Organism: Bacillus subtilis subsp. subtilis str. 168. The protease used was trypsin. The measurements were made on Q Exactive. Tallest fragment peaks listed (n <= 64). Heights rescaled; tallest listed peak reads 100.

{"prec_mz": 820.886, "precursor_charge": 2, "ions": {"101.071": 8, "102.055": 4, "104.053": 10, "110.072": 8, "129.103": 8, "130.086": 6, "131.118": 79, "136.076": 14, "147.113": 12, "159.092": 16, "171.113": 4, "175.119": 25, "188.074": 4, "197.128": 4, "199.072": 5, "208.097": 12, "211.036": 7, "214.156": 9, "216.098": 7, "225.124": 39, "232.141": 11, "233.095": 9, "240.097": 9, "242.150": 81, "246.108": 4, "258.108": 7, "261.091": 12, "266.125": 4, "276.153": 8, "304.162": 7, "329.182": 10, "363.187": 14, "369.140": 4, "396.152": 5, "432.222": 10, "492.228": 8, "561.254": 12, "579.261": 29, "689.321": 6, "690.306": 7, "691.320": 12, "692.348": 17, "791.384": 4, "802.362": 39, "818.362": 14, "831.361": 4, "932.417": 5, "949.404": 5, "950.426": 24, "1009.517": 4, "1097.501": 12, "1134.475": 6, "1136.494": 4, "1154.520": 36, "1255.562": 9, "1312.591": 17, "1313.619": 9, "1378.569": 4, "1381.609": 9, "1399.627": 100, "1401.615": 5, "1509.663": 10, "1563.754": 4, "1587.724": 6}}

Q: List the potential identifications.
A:
- LQSGTGFEELSESEK, almost certain

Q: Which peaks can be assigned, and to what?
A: imm Q = 101.071, imm E = 102.055, y1-H2O = 129.103, y1-NH3 = 130.086, y1 = 147.113, a2 = 214.156, internal QS = 216.098, b2-NH3 = 225.124, b2 = 242.150, internal SGT = 246.108, y2 = 276.153, b3 = 329.182, y3 = 363.187, y4 = 492.228, y5-H2O = 561.254, y5 = 579.261, y13-H2O^2 = 691.320, y6 = 692.348, b8-H2O = 802.362, y8 = 950.426, y9 = 1097.501, y10 = 1154.520, y11 = 1255.562, y12 = 1312.591, y13-H2O = 1381.609, y13 = 1399.627, y14-H2O = 1509.663

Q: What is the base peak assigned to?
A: m/z 1399.627 is labelled y13, which refers to the last 13 residues (SGTGFEELSESEK), charge 1+.

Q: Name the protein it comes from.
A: FMN-dependent NADH:quinone oxidoreductase 2 (azoR2, O32224), residues 63 to 77.

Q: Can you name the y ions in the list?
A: y1, y2, y3, y4, y5, y6, y8, y9, y10, y11, y12 and y13.